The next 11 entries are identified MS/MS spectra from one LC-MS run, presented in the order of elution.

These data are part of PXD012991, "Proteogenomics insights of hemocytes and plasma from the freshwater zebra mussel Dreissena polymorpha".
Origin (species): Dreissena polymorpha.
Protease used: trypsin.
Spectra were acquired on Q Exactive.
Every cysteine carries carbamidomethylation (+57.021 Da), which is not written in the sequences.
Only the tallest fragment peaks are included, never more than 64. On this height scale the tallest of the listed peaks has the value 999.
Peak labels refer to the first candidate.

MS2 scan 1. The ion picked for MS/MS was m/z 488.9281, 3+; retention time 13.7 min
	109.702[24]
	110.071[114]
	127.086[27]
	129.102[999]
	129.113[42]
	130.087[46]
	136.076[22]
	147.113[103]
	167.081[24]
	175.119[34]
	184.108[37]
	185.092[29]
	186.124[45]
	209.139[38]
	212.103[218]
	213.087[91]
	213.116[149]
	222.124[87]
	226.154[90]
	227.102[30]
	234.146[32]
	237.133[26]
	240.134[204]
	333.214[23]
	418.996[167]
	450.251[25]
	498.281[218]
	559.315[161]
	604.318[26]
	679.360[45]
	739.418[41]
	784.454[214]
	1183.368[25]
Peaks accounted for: 129.102 y1-H2O; 498.281 y9++; 784.454 y7; 240.134 b2-H2O; 559.315 y5; 147.113 y1; 130.087 y1-NH3; 234.146 y2; 227.102 b4-NH3++; 604.318 y11++; 333.214 y3
Leading candidate: EKPDPNPKPEVSK
Certainty: high, 99%
Chemical formula: C64H105N17O22 | Backbone bonds with an ion: 7 of 12 | From protein: K Homology domain-containing protein (DPMN_093923, A0A9D4L6N8) | Order not shown by the fragments: E1-K2, P3-D4, P5-N6, P7-K8, P9-E10

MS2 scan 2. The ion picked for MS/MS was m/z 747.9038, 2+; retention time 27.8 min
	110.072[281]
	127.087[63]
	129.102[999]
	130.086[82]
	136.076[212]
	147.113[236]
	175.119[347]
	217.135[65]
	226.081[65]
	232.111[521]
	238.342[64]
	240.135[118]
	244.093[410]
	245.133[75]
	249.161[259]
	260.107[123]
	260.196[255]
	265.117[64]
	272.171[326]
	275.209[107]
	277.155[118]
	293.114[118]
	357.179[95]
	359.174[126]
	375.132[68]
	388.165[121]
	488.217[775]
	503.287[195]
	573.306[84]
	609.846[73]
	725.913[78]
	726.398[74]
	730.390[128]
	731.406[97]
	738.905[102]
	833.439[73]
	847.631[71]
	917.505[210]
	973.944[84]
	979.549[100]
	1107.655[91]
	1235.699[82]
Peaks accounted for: 129.102 y1-H2O; 232.111 a2; 147.113 y1; 136.076 imm(Y); 260.107 b2; 388.165 b3; 275.209 y2; 738.905 precursor-H2O++; 979.549 y8; 130.086 y1-NH3; 1235.699 y10; 609.846 y10-NH3++
Leading candidate: CVQKLEGYEIKK
Certainty: fairly high, 90%
Chemical formula: C66H111N17O20S | Backbone bonds with an ion: 5 of 11 | From protein: RRM domain-containing protein (DPMN_042834, A0A9D4HZ43) | Order not shown by the fragments: C1-V2, L5-I10

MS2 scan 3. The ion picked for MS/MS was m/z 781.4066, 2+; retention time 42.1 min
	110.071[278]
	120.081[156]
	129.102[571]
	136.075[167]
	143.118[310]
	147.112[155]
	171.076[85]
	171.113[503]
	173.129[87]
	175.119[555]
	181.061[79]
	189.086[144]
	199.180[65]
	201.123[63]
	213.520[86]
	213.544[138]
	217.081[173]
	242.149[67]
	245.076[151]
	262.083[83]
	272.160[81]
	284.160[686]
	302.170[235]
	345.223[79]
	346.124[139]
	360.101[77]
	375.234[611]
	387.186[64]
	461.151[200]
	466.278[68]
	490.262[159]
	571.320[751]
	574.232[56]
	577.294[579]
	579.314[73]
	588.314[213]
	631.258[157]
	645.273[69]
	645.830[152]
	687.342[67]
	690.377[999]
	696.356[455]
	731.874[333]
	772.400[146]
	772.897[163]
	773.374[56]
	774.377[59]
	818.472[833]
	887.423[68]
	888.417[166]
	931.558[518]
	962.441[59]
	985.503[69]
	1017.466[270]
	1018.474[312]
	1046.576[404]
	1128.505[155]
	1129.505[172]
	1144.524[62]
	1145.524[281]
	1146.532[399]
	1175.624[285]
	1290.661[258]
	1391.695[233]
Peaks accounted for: 690.377 y6; 818.472 y7; 375.234 y3; 577.294 y5; 175.119 y1; 931.558 y8; 171.113 b2; 696.356 y12++; 1046.576 y9; 731.874 y13++; 143.118 a2; 1175.624 y10; 1290.661 y11; 1391.695 y12; 588.314 y10++; 461.151 internal TDED; 217.081 internal TD; 772.897 precursor-NH3++; 490.262 y4; 631.258 b6; 645.830 y11++; 245.076 internal DE; 772.400 precursor-H2O++; 346.124 internal TDE; 173.129 internal LS-CO; 272.160 b3; 360.101 internal DED; 579.314 y10-H2O++; 466.278 y8++; 687.342 y12-H2O++; 387.186 b4; 201.123 internal LS
Leading candidate: VATDEDLKLSDTVR
Certainty: high, 99%
Chemical formula: C65H112N18O26 | Backbone bonds with an ion: 12 of 13 | From protein: Sorting nexin/Vps5-like C-terminal domain-containing protein (DPMN_098889, A0A9D4R6S2) | Order not shown by the fragments: T12-V13
Likely interfering peptide: STLIQENSDPEAVR, 2+, precursor 779.89. Ions: 189.086 b2; 302.170 b3; 345.223 y3; 571.320 y5; 773.374 y7; 887.423 y8; 1144.524 y10

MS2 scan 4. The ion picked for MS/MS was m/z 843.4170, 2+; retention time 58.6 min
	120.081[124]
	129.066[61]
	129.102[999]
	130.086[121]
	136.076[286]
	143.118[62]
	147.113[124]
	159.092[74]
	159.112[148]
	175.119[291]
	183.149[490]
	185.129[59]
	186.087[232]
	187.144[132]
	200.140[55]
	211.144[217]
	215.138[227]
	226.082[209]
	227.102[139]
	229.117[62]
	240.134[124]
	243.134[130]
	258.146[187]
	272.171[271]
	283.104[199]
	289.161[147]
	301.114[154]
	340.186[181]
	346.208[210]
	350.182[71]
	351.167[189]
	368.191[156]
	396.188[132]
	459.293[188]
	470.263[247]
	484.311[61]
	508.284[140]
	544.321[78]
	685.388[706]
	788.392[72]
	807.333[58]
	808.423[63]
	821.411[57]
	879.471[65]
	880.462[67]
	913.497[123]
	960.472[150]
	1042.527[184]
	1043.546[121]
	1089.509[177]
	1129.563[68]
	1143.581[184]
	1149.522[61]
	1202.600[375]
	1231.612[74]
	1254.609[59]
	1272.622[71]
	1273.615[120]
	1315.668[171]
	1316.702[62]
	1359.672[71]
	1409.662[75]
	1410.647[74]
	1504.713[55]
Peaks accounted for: 129.102 y1-H2O; 685.388 y6; 346.208 y3; 226.082 b2-H2O; 283.104 b3-H2O; 459.293 y4; 258.146 y2-NH3; 1143.581 y10; 340.186 internal IPE; 301.114 b3; 396.188 b4-H2O; 147.113 y1; 913.497 y8; 130.086 y1-NH3; 1272.622 y11; 1254.609 y11-H2O
Leading candidate: ENGLETEDIPEIAQK
Certainty: high, 99%
Chemical formula: C71H116N18O29 | Backbone bonds with an ion: 8 of 14 | From protein: Adenosine kinase (DPMN_025566, A0A9D4LPI6) | Order not shown by the fragments: E1-G3, T6-E7, D8-I9, P10-E11, A13-Q14

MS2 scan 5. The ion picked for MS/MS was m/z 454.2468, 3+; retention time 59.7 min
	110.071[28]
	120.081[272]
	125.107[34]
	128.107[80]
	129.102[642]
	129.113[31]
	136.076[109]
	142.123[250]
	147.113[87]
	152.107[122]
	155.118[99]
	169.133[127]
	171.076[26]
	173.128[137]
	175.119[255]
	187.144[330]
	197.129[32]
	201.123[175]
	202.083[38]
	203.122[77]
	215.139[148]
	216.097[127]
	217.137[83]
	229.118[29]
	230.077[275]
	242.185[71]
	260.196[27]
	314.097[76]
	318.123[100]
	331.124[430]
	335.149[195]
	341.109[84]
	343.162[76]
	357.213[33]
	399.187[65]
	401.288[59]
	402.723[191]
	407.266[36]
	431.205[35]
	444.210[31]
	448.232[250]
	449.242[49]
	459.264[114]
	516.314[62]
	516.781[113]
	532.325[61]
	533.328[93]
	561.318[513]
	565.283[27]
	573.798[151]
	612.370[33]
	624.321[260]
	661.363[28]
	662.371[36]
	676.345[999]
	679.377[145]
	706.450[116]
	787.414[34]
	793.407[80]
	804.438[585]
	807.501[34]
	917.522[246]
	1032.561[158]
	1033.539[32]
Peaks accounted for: 676.345 y5; 804.438 y6; 561.318 y4; 331.124 internal TND; 187.144 a2; 230.077 internal ND; 624.321 y10++; 175.119 y1; 448.232 y3; 917.522 y7; 335.149 y2; 402.723 y6++; 201.123 internal DL-CO; 1032.561 y8; 573.798 y9++; 215.139 b2; 216.097 internal TN; 459.264 y7++; 516.781 y8++; 318.123 y2-NH3; 343.162 internal NDL; 242.185 internal LK; 202.083 internal ND-CO; 431.205 y3-NH3; 787.414 y6-NH3; 357.213 internal DLK; 197.129 b2-H2O; 444.210 b4; 129.113 imm(R); 229.118 internal DL; 565.283 y9-NH3++
Leading candidate: LTNDLKDLLCR
Certainty: high, 99%
Chemical formula: C57H101N17O19S | Backbone bonds with an ion: 10 of 10 | Order not shown by the fragments: none

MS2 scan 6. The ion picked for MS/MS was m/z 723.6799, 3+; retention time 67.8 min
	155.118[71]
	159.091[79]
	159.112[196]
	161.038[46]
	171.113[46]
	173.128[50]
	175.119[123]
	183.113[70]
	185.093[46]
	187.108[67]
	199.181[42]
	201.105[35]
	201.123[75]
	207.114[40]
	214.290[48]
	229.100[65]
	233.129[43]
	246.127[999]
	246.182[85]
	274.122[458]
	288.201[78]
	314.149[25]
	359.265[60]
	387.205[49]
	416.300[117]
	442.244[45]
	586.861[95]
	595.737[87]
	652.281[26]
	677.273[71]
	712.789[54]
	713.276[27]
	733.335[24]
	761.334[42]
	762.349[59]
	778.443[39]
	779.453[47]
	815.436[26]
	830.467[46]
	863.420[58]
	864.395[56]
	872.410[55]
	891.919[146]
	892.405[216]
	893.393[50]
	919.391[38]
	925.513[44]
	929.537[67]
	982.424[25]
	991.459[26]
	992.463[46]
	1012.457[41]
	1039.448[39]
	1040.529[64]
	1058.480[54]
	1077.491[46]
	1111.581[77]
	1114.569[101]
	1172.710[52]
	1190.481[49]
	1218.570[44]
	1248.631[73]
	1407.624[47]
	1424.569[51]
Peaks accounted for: 246.127 a2; 274.122 b2; 891.919 y15++; 246.182 y2; 1111.581 y10; 1248.631 y11; 1040.529 y9; 359.265 y3; 387.205 b3; 925.513 y8; 778.443 y7
Leading candidate: CIIPYNCHADFGQYALVK
Certainty: high, 99%
Chemical formula: C98H145N25O27S2 | Backbone bonds with an ion: 9 of 17 | From protein: Sushi, von Willebrand factor type A, EGF and pentraxin domain-containing protein 1 (DPMN_153624, A0A9D4J685) | Order not shown by the fragments: C1-I2, P4-C7, G12-A15, V17-K18

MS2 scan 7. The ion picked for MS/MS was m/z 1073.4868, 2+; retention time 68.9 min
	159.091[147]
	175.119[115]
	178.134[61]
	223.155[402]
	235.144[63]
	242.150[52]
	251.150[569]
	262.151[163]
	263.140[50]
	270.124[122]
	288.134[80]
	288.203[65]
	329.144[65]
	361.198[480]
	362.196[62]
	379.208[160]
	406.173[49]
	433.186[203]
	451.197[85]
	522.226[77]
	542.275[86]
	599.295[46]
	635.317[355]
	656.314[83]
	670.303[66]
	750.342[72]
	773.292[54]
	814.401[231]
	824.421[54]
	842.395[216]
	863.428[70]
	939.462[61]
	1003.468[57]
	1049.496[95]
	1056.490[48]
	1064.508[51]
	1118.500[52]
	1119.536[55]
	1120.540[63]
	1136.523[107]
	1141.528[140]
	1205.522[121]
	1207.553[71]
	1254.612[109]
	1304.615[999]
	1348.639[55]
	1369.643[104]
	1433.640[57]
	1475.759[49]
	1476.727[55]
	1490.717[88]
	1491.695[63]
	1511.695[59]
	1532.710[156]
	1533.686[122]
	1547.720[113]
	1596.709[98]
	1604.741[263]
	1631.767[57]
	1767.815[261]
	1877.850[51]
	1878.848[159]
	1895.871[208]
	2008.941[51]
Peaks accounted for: 433.186 b3-H2O; 1532.710 y12-CH4SO; 159.091 imm(W); 1141.528 y9-CH4SO; 270.124 b2-H2O; 1205.522 y9; 175.119 y1; 1254.612 y10-CH4SO; 1369.643 y11-CH4SO; 1596.709 y12; 451.197 b3; 288.134 b2; 1631.767 y13-CH4SO; 1003.468 y7; 1433.640 y11; 1118.500 y8
Leading candidate: WTYVYDISDDYKQM[Oxidation]FR
Certainty: fairly high, 90%
Chemical formula: C99H136N22O30S | Backbone bonds with an ion: 8 of 15 | From protein: Actin-interacting protein 1 (DPMN_067176, A0A9D4BL51) | Order not shown by the fragments: W1-T2, D6-I7, D10-F15
Likely interfering peptide: HLQYGGWPASGEIDIMESR, 2+, precursor 1073.51. Ions: 251.150 b2; 262.151 y2; 379.208 b3; 542.275 b4; 599.295 b5; 635.317 y5; 656.314 b6; 750.342 y6; 842.395 b7; 863.428 y7; 1049.496 y9; 1136.523 y10; 1304.615 y12; 1511.695 b14; 1547.720 y14; 1604.741 y15; 1895.871 y17; 2008.941 y18

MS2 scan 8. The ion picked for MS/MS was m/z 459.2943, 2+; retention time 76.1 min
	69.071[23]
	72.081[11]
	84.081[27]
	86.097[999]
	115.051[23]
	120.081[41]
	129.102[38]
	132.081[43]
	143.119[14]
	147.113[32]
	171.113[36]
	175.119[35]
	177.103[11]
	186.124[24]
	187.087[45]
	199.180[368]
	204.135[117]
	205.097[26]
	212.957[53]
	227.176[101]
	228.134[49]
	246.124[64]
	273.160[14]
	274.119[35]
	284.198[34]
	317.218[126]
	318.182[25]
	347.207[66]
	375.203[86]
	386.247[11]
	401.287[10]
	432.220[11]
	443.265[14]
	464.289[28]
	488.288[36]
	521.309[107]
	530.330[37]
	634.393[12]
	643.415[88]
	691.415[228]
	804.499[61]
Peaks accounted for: 86.097 imm(L/I); 199.180 a2; 691.415 y7; 317.218 y3; 204.135 y2; 521.309 y5; 227.176 b2; 375.203 internal GIGF; 804.499 y8; 228.134 internal GIG; 120.081 imm(F); 129.102 y1-H2O; 171.113 internal LG; 284.198 b3; 147.113 y1; 464.289 y4; 84.081 imm(K-NH3); 205.097 internal GF; 318.182 internal IGF; 186.124 y2-H2O; 143.119 internal LG-CO; 634.393 y6; 177.103 internal GF-CO
Leading candidate: ILGIGFLGK
Certainty: high, 99%
Chemical formula: C45H76N10O10 | Backbone bonds with an ion: 8 of 8 | From protein: Mitochondrial proton/calcium exchanger protein (DPMN_163735, A0A9D4ETU7) | Order not shown by the fragments: none

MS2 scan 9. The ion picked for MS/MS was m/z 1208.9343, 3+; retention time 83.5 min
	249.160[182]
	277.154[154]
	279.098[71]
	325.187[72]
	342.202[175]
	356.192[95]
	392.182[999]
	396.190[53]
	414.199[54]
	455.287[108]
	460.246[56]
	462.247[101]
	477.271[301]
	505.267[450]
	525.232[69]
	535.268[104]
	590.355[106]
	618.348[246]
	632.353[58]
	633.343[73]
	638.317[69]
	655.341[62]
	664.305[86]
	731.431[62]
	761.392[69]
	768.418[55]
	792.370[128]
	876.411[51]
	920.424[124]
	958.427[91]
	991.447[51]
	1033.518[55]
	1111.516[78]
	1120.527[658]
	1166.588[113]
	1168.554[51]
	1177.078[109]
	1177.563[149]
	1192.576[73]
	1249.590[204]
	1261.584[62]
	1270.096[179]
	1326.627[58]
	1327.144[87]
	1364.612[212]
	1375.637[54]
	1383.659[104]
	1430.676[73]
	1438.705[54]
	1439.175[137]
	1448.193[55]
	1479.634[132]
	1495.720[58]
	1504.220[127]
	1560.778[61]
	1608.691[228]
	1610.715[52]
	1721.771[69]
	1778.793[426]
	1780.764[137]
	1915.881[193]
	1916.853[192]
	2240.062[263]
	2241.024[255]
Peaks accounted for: 392.182 b3; 1120.527 y9; 505.267 b4; 1778.793 y15; 477.271 a4; 2240.062 y19; 618.348 b5; 1608.691 y13; 1364.612 y11; 1249.590 y10; 1915.881 y16; 249.160 a2; 1270.096 y22++; 342.202 internal DII; 277.154 b2; 1439.175 y25-NH3++; 1479.634 y12; 792.370 y6; 1504.220 y26++; 920.424 y7; 1177.078 y20++; 455.287 internal DIII; 590.355 a5; 535.268 y4; 1383.659 y24++; 462.247 internal PNLH; 356.192 internal IQN; 958.427 y16++; 664.305 y5; 1111.516 y19-H2O++; 325.187 internal IPN; 279.098 internal YD; 1721.771 y14; 731.431 b6; 1261.584 y22-NH3++; 1560.778 y27++; 1326.627 y23++; 1495.720 y26-NH3++; 632.353 internal PNLHGI; 1033.518 y8; 414.199 internal NLGE; 1438.705 y25-H2O++; 1168.554 y20-NH3++
Leading candidate: LYDIIIQNLGEIPNLHGIEDDESLQQEMQTR
Certainty: high, 99%
Chemical formula: C156H250N42O55S | Backbone bonds with an ion: 23 of 30 | From protein: Signal recognition particle subunit SRP68 (DPMN_025743, A0A9D4RC41) | Order not shown by the fragments: L1-Y2, G10-E11, P13-L15, M28-R31

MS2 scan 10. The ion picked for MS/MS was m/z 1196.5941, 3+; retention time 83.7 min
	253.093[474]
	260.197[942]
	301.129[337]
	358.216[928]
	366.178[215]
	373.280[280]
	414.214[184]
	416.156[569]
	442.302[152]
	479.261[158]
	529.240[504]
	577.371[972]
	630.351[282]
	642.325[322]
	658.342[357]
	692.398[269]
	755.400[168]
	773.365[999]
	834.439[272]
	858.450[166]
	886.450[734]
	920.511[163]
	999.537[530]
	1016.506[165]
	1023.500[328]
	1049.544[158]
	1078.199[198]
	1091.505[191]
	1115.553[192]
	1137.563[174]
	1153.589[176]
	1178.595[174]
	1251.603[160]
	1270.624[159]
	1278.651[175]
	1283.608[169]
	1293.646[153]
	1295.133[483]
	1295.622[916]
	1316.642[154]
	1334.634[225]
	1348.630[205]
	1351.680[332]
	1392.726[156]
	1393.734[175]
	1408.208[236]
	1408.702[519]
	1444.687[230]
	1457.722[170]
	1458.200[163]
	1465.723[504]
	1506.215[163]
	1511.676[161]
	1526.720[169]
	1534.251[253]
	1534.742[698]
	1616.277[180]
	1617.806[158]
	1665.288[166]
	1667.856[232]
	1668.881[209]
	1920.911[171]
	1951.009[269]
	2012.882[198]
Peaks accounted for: 773.365 b6; 577.371 y5; 260.197 y2; 358.216 b3; 886.450 b7; 1534.742 y26++ isotope; 416.156 internal YHD; 999.537 b8; 1408.702 y24++ isotope; 529.240 internal IYHD; 1465.723 y25++; 1295.133 y22++; 253.093 internal HD; 658.342 b5; 301.129 internal YH; 1351.680 y23++; 373.280 y3; 834.439 y14++; 692.398 y6; 1534.251 y26++; 1408.208 y24++; 1667.856 y14; 1444.687 b12; 1334.634 b22++; 366.178 internal HDI; 414.214 internal IYH; 1178.595 y10; 1920.911 b16; 858.450 a7; 1506.215 b25++; 920.511 y8; 1251.603 y21++; 479.261 internal HDII; 1049.544 y9
Leading candidate: MIIYHDIISNDELFTDSFRVEEVEDGFILK
Certainty: high, 99%
Chemical formula: C163H247N37O52S | Backbone bonds with an ion: 16 of 29 | From protein: TCTP domain-containing protein (DPMN_139283, A0A9D4G983) | Order not shown by the fragments: M1-I3, N10-E12, L13-D16, S17-V20, V23-E24, G26-F27, L29-K30

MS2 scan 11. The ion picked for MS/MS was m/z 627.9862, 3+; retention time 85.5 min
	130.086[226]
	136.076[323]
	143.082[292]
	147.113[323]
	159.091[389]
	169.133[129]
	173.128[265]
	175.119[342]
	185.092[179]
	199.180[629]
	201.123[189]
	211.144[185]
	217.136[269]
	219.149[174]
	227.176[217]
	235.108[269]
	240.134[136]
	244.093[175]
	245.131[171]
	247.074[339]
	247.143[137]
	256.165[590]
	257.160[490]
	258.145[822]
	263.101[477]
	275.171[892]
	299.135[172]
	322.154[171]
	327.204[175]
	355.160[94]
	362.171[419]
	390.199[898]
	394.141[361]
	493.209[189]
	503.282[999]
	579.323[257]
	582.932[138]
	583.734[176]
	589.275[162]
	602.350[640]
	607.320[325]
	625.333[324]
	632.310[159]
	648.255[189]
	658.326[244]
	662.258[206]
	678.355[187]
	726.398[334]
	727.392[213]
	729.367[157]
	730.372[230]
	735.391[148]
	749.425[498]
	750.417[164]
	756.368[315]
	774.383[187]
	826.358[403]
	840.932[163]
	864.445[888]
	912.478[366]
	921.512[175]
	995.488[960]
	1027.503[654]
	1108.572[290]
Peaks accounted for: 503.282 y4; 995.488 y8; 390.199 y3; 275.171 y2; 864.445 y7; 258.145 y2-NH3; 602.350 y5; 256.165 b3; 749.425 y6; 257.160 y2-H2O; 263.101 internal DF; 362.171 internal DFV; 394.141 internal MDF; 247.074 internal MD; 625.333 b8-H2O; 147.113 y1; 756.368 b9-H2O; 143.082 b2; 1108.572 y9; 235.108 internal DF-CO; 217.136 internal MI-CO; 130.086 y1-NH3; 493.209 internal MDFV; 774.383 b9; 327.204 b4; 244.093 internal DQ; 219.149 internal FV-CO; 245.131 internal MI; 247.143 internal FV
Leading candidate: AALAGGTTMIMDFVLDQK
Certainty: high, 99%
Chemical formula: C82H136N20O26S2 | Backbone bonds with an ion: 12 of 17 | From protein: dihydropyrimidinase (DPMN_006551, A0A9D4MVN4) | Order not shown by the fragments: G5-M9
Likely interfering peptide: LLDWFFGTVR, 2+, precursor 627.34. Ions: 175.119 y1; 227.176 b2; 579.323 y5; 726.398 y6; 912.478 y7; 1027.503 y8